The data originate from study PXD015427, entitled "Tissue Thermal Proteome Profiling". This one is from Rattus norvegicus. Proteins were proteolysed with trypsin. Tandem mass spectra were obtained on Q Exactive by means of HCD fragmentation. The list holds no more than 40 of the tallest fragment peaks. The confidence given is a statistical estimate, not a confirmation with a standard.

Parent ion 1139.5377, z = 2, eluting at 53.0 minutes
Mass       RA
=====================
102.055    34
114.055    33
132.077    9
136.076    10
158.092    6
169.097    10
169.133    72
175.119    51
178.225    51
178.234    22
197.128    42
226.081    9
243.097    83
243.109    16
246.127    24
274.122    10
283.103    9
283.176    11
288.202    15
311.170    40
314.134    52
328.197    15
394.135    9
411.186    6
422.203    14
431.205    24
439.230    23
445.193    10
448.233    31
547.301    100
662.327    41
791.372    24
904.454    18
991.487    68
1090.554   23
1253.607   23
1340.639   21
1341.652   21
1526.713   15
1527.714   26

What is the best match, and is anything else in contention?
[Acetyl]-AEAPVNQGESYVSLEDVC[Carbamidomethyl]LR
P(correct): 0.99

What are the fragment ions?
{"Imm-E": 102.055, "b1": 114.055, "Imm-Y": 136.076, "y1-NH3": 158.092, "internal AP": 169.097, "internal PV-CO": 169.133, "y1": 175.119, "internal PV": 197.128, "b2": 243.097, "internal NQ": 243.109, "internal C[Carbamidomethyl]L-CO": 246.127, "internal C[Carbamidomethyl]L": 274.122, "y2": 288.202, "internal PVN": 311.170, "b3": 314.134, "b4": 411.186, "y3-NH3": 431.205, "internal PVNQ": 439.230, "internal SLED": 445.193, "y3": 448.233, "y4": 547.301, "y5": 662.327, "y6": 791.372, "y7": 904.454, "y8": 991.487, "y9": 1090.554, "y10": 1253.607, "y11": 1340.639, "y11 isotope": 1341.652, "y13": 1526.713, "y13 isotope": 1527.714}